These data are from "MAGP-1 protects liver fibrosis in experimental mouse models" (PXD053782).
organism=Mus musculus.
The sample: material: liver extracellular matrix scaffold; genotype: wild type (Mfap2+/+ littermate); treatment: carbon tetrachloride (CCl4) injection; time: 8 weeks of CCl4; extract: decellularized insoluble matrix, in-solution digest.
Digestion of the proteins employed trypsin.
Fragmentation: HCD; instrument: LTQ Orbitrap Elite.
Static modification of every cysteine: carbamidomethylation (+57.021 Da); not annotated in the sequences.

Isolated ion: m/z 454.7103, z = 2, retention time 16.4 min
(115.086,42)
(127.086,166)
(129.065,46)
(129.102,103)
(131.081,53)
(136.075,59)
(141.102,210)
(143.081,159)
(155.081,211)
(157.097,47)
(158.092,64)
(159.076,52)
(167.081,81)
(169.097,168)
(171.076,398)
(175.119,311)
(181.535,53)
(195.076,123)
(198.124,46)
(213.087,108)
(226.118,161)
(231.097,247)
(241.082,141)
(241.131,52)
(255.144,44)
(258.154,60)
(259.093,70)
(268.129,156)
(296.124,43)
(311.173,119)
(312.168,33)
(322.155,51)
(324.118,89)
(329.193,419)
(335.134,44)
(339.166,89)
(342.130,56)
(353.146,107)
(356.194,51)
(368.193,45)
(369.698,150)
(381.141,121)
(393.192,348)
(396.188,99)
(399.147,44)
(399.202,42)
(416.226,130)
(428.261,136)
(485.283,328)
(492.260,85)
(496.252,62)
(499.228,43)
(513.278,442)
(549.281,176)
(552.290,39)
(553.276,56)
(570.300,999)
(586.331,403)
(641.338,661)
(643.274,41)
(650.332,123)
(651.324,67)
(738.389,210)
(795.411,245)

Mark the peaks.
175.119: y1 +R; 322.155: y2 +M[Oxidation]; 393.192: y3 +A; 492.260: y4 +V; 549.281: y5 +G; 650.332: y6 +T; 259.093: b2 +EE; 158.092: y1-NH3; 329.193: y3-CH4SO; 428.261: y4-CH4SO; 485.283: y5-CH4SO; 586.331: y6-CH4SO; 241.082: b2-H2O; 342.130: b3-H2O; 399.147: b4-H2O; 231.097: a2

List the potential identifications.
1) EETGVAM[Oxidation]R | 0.99

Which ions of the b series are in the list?
b2.